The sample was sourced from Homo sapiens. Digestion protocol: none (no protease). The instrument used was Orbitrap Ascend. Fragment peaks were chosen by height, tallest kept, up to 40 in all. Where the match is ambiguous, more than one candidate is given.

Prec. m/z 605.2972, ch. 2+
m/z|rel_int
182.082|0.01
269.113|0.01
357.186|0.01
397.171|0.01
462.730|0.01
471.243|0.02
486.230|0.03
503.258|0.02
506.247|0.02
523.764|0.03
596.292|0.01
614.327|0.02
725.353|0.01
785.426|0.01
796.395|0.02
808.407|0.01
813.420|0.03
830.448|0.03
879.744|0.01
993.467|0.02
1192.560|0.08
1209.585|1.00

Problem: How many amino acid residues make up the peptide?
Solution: Residues: 10.

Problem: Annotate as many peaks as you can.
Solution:
  182.082 y1 +Y
  269.113 y2 +S
  397.171 y3 +Q
  462.730 y8++
  357.186 b3 +REA
  486.230 b4 +E
  614.327 b5 +K
  813.420 b7 +AQ
  471.243 b8++ +Q
  796.395 b7-NH3
  506.247 b9-NH3++
  785.426 a7
  596.292 precursor-H2O++
  1209.585 precursor

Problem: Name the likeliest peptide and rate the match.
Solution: {"REAEKAQQSY": "near certain"}

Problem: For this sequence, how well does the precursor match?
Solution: We calculate m/z 605.2966, so the error is +1.1 ppm.

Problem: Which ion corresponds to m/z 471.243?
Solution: m/z 471.243 corresponds to b8++, i.e. the first 8 residues (REAEKAQQ), charge 2+.